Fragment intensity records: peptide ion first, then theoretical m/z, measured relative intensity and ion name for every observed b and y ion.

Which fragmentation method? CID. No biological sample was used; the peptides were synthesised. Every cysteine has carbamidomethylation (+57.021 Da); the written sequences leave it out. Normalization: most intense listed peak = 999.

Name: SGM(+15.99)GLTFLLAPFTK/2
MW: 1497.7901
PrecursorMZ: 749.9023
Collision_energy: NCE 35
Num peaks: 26
248.160 22 y2
292.096 7 b3
349.118 11 b4
395.229 13 y3
395.247 13 y7++
462.202 91 b5
492.282 999 y4
519.305 1 y9++
563.249 619 b6
563.319 619 y5
676.403 224 y6
677.876 88 y12++
706.386 5 y13++
710.318 43 b7
789.487 155 y7
823.402 88 b8
936.486 482 b9
936.555 482 y8
1007.523 596 b10
1037.603 351 y9
1104.576 7 b11
1150.687 20 y10
1207.708 66 y11
1251.644 16 b12
1352.692 24 b13
1354.744 1 y12

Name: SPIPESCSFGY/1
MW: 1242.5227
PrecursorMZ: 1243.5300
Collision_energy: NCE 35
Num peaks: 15
386.171 2 y3
395.229 5 b4
473.203 5 y4
524.271 21 b5
611.304 13 b6
633.234 14 y5
720.266 30 y6
771.334 36 b7
849.308 3 y7
858.366 26 b8
946.361 999 y8
1005.435 131 b9
1059.445 87 y9
1062.456 87 b10
1156.498 10 y10

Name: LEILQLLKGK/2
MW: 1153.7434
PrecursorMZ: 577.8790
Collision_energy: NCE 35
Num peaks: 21
204.134 183 y2
243.134 586 b2
332.229 187 y3
343.732 14 y6++
356.218 351 b3
400.274 26 y7++
445.313 240 y4
456.816 999 y8++
469.302 120 b4
504.826 5 b9++
521.337 285 y9++
558.397 335 y5
597.361 90 b5
686.456 539 y6
710.445 249 b6
799.540 777 y7
823.529 236 b7
912.624 701 y8
951.624 38 b8
1008.645 77 b9
1041.667 41 y9

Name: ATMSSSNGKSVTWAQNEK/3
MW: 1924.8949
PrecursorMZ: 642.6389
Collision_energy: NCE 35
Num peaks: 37
259.632 18 y4++
276.155 20 y2
295.151 12 y5++
304.133 28 b3
388.190 193 y6++
390.198 67 y3
391.165 95 b4
438.714 263 y7++
476.214 26 b10++
478.197 128 b5
488.248 37 y8++
518.257 227 y4
525.748 179 b11++
565.229 60 b6
576.272 258 b12++
589.294 465 y5
624.323 199 y11++
669.311 63 b13++
679.272 27 b7
681.344 122 y12++
704.830 181 b14++
724.860 121 y13++
736.293 17 b8
768.376 317 y14++
768.859 317 b15++
775.373 315 y6
811.892 681 y15++
864.388 41 b9
876.421 451 y7
877.412 999 y16++
890.402 95 b17++
951.420 27 b10
1050.488 132 b11
1062.521 13 y9
1151.536 68 b12
1247.638 3 y11
1408.653 2 b14

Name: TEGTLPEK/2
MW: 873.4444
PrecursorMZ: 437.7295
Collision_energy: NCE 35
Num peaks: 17
147.113 22 y1
231.098 340 b2
243.650 11 y4++
276.155 6 y2
288.119 25 b3
294.174 1 y5++
322.684 7 y6++
373.208 151 y3
387.206 28 y7++
389.167 57 b4
486.292 65 y4
502.251 42 b5
587.340 35 y5
599.304 8 b6
644.361 999 y6
728.346 28 b7
773.404 24 y7

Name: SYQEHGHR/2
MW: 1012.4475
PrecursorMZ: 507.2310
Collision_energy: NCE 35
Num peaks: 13
175.119 360 y1
251.103 410 b2
253.633 216 y4++
312.178 303 y2
369.199 962 y3
379.161 61 b3
382.183 398 y6++
463.715 203 y7++
635.301 999 y5
645.263 335 b5
702.284 400 b6
763.359 353 y6
839.343 473 b7

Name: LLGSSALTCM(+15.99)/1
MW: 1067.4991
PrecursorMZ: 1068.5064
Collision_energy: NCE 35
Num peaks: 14
326.084 258 y2
371.229 61 b4
427.132 700 y3
458.261 33 b5
529.298 313 b6
540.216 634 y4
611.253 386 y5
642.382 518 b7
698.285 371 y6
743.430 397 b8
785.317 120 y7
842.338 999 y8
903.460 421 b9
955.422 84 y9

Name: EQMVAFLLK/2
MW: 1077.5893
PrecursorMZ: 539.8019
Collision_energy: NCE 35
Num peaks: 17
258.108 22 b2
260.197 47 y2
296.197 5 y5++
373.281 162 y3
389.149 11 b3
411.251 65 y7++
475.281 12 y8++
488.217 11 b4
520.349 315 y4
559.254 6 b5
591.386 999 y5
690.455 175 y6
706.323 9 b6
819.407 7 b7
821.495 202 y7
932.491 12 b8
949.554 1 y8

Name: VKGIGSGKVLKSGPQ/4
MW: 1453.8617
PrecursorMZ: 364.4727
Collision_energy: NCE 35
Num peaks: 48
114.589 1 b2++
143.100 38 b3++
147.076 106 y1
199.642 19 b4++
228.152 96 b5++
228.171 96 b2
243.154 8 b8+++
244.129 69 y2
258.642 8 y5++
271.668 104 b6++
276.176 11 b9+++
285.192 27 b3
286.180 5 y8+++
300.179 17 b7++
301.151 20 y3
313.871 37 b10+++
315.184 24 y6++
334.198 196 y10+++
353.205 999 y11+++
364.227 1 b8++
364.719 1 y7++
385.580 36 b12+++
388.183 152 y4
398.276 297 b4
404.587 201 b13+++
409.907 54 y13+++
413.761 60 b9++
428.766 7 y8++
436.938 621 b14+++
452.605 852 y14+++
455.298 67 b5
457.277 336 y9++
470.303 349 b10++
500.793 345 y10++
516.278 151 y5
529.304 350 y11++
534.350 20 b11++
542.330 50 b6
577.866 5 b12++
585.846 1 y12++
599.351 38 b7
606.377 86 b13++
614.356 15 y13++
629.362 32 y6
727.446 10 b8
728.430 12 y7
826.515 1 b9
939.599 1 b10

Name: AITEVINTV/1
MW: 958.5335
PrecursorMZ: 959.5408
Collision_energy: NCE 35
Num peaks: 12
286.176 5 b3
333.177 4 y3
415.219 59 b4
446.261 24 y4
514.287 472 b5
545.329 33 y5
627.371 491 b6
674.372 23 y6
741.414 241 b7
775.420 55 y7
842.462 999 b8
888.504 3 y8

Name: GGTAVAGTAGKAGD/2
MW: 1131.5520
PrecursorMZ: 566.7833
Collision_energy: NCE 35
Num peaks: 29
191.066 50 y2
216.098 13 b3
262.103 191 y3
287.135 70 b4
310.156 23 y7++
374.185 10 y9++
386.203 218 b5
390.198 67 y4
423.719 6 y10++
436.235 81 b11++
447.220 394 y5
457.241 210 b6
459.238 26 y11++
471.754 220 b12++
500.265 999 b13++
509.762 205 y12++
514.262 168 b7
518.257 548 y6
615.310 105 b8
619.305 223 y7
676.326 388 y8
686.347 187 b9
743.368 50 b10
747.363 540 y9
846.432 142 y10
871.463 389 b11
917.469 51 y11
942.500 357 b12
999.522 43 b13